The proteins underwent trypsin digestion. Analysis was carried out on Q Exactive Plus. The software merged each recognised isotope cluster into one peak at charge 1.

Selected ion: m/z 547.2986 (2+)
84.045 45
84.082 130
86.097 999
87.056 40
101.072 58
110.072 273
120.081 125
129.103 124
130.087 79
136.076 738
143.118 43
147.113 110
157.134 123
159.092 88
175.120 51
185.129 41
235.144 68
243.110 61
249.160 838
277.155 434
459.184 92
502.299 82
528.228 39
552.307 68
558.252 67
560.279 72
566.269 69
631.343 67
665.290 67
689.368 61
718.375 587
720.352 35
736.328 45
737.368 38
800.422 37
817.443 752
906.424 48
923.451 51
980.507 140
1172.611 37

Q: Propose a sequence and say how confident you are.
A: LYVSENQIK, 99%

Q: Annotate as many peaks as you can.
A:
m/z 86.10: imm L/I
m/z 249.16: a2+
m/z 817.44: y7+
m/z 136.08: imm Y
m/z 718.38: y6+
m/z 277.16: b2+
m/z 980.51: y8+
m/z 84.08: imm K-NH3
m/z 129.10: y1-H2O+
m/z 147.11: y1+
m/z 459.18: int SENQ
m/z 502.30: y4+
m/z 130.09: y1-NH3+
m/z 631.34: y5+
m/z 243.11: int NQ
m/z 101.07: imm Q
m/z 84.05: imm E-H2O
m/z 87.06: imm N
m/z 800.42: y7-NH3+

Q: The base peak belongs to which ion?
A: That's imm L/I at m/z 86.097, in other words the immonium ion of leucine or isoleucine.

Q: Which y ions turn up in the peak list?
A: y1, y4, y5, y6, y7 and y8.

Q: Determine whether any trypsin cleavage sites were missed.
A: None present.

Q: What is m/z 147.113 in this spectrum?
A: m/z 147.113 represents y1+, namely the last residue (K), charge 1+.